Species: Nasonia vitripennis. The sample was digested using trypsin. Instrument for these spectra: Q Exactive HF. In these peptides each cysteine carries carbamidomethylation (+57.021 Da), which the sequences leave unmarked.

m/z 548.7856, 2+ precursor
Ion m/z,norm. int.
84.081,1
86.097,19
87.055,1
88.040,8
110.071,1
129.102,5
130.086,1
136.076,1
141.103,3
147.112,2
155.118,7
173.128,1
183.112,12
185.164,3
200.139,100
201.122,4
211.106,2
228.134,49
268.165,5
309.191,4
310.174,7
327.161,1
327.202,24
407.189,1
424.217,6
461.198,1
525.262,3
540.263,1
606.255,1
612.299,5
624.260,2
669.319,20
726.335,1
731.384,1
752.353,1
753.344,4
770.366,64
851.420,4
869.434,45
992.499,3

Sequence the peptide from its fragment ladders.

Neutral precursor mass: 1095.557 Da, from m/z 548.7856 at charge 2+.

y ladder, starting at 19.018 for water plus a proton, read from the C-terminus:
y1 147.112: +128.094 = K
y2 310.174: +163.062 = Y
y3 424.217: +114.043 = N
y4 525.262: +101.045 = T
y5 612.299: +87.037 = S
y6 669.319: +57.020 = G
y7 770.366: +101.047 = T
y8 869.434: +99.068 = V
From the final y ion to the full peptide (MH+): 227.13 = a mass that would fit A + R, or L/I + N, or Q + V

b ions in order from the N-terminus, measured from a proton (1.007):
b2 228.134: +227.127 = a mass that would fit A + R, or L/I + N, or Q + V
b3 327.202: +99.068 = V

These singly charged ions give only part of the sequence: [227.127 Da]VTGSTNYK.

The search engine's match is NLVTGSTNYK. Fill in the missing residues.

NL accounts for the 227.127 gap (calc. 227.127).
Its calculated mass is 1095.556 Da, and the precursor gives 1095.557.

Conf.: confident, 99%
Peaks accounted for:
84.081	imm(K-17)
86.097	imm(L/I)
87.055	a1
129.102	y1-18
130.086	y1-17
136.076	imm(Y)
147.112	y1
173.128	int VT-28
183.112	int VT-18
200.139	a2
201.122	int VT
211.106	b2-17
228.134	b2
309.191	b3-18
310.174	y2
327.202	b3
407.189	y3-17
424.217	y3
525.262	y4
612.299	y5
669.319	y6
752.353	y7-18
753.344	y7-17
770.366	y7
851.420	y8-18
869.434	y8